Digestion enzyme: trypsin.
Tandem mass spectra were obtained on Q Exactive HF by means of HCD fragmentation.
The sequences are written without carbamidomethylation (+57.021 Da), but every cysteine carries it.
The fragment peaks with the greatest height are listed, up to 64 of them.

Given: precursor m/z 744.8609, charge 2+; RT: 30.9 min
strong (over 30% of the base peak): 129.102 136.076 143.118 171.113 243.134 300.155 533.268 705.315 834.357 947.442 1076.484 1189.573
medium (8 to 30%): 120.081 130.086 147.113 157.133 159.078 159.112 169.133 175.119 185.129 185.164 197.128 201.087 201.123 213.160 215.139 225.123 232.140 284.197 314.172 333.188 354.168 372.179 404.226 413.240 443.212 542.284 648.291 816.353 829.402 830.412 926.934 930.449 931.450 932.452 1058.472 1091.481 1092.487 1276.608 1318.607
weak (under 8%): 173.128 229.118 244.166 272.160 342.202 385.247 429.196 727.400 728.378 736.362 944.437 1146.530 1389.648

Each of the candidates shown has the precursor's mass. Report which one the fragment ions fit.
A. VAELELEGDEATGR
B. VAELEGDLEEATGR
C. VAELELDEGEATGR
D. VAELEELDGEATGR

Which one? A, VAELELEGDEATGR. Per candidate, the matched b and y ions number 17 for A, 14 for B, 15 for C and 15 for D.

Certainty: high
Identified fragments: 705.315 = y7 | 947.442 = y9 | 834.357 = y8 | 1076.484 = y10 | 171.113 = b2 | 300.155 = b3 | 1189.573 = y11 | 243.134 = int EL | 143.118 = a2 | 533.268 = y5 | 215.139 = int EL-CO | 201.087 = int AE | 175.119 = y1 | 1318.607 = y12 | 1058.472 = y10-H2O | 443.212 = int AELE | 404.226 = y4 | 314.172 = int AEL | 542.284 = b5 | 413.240 = b4 | 648.291 = y6 | 372.179 = int ELE | 225.123 = int EL-H2O | 232.140 = y2 | 354.168 = int ELE-H2O | 816.353 = y8-H2O | 333.188 = y3 | 159.078 = int TG | 1389.648 = y13 | 429.196 = int ELEG | 385.247 = a4 | 272.160 = a3